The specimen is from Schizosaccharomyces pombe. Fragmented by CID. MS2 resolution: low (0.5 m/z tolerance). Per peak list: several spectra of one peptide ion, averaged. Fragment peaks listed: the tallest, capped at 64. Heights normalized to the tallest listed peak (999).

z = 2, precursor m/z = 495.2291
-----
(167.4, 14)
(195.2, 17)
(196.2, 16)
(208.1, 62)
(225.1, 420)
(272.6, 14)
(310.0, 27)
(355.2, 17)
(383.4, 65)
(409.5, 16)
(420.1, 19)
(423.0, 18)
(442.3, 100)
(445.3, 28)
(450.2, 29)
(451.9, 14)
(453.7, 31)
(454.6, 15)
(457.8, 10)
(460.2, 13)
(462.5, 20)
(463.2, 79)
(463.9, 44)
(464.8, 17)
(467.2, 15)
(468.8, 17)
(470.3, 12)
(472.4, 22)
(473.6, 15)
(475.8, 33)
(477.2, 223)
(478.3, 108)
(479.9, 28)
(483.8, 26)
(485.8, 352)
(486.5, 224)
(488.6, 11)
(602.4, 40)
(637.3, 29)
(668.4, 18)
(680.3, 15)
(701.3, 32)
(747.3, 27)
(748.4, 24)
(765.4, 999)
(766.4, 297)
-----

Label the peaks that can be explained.
310.0: y2 +YK
765.4: y6
383.4: y6 2+
225.1: b2 +SH
747.3: y6-H2O
485.8: precursor-H2O 2+
766.4: y6 isotope

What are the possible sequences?
SHPPNM[+15.9949]YK [near certain, 98%]

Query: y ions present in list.
y2 and y6.